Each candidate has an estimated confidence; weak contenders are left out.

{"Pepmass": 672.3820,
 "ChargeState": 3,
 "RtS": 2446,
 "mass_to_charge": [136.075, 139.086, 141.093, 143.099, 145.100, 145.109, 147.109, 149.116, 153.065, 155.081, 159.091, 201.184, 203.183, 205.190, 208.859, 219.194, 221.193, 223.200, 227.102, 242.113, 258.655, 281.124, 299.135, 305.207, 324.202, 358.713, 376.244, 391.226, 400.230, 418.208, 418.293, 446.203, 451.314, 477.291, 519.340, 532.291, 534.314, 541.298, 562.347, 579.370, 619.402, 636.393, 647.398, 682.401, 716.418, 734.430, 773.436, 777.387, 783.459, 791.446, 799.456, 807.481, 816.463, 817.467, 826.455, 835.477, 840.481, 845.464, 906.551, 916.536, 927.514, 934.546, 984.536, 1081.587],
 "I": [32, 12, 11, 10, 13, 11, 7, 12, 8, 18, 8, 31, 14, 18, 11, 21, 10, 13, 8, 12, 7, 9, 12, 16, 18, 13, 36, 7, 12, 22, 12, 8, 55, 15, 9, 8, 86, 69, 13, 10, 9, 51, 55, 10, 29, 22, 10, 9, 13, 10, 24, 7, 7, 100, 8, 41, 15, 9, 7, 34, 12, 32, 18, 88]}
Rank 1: [iTRAQ8plex]-ATGISTVPGSGFGQK[iTRAQ8plex]
Estimated confidence: secure
Could also be: none in contention
Mods: an iTRAQ 8-plex tag on the N-terminus and an iTRAQ 8-plex tag on K15
Formula: C75[13C]14H147N23[15N]2O27
Error: -3.3 ppm
Explained intensity: 65%
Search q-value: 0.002
Order taken from the database: none
Identified fragments: 155.081 [internal PG]; 242.113 [internal PGS]; 299.135 [internal PGSG]; 376.244 [b1+]; 446.203 [internal PGSGF]; 451.314 [y1+]; 477.291 [b2+]; 532.291 [y8-H2O++]; 534.314 [b3+]; 541.298 [y8++]; 562.347 [y2-NH3+]; 579.370 [y2+]; 619.402 [a4+]; 636.393 [y3+]; 647.398 [b4+]; 716.418 [b5-H2O+]; 734.430 [b5+]; 783.459 [y4+]; 807.481 [a6+]; 817.467 [b6-H2O+]; 835.477 [b6+]; 840.481 [y5+]; 906.551 [a7+]; 916.536 [b7-H2O+]; 927.514 [y6+]; 934.546 [b7+]; 984.536 [y7+]; 1081.587 [y8+]

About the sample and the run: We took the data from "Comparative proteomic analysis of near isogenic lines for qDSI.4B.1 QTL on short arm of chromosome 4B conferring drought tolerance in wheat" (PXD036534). The sample was prepared from Triticum aestivum. Near-isogenic wheat lines differing at the drought tolerance QTL qDSI.4B.1 on chromosome 4BS (tolerant versus susceptible isolines) were grown under well-watered or drought stress conditions, and flag leaves were sampled 7 days after anthesis. Leaf proteomes were compared by iTRAQ 8-plex labelling to find proteins behind the tolerance, with three biological replicates. Experimental condition: strain: near-isogenic line pair qDSI.4B.1-8; material: flag leaf; time: 7 days after anthesis; fraction: 8. Peptides were generated by digestion with trypsin. MS/MS acquired on Q Exactive HF.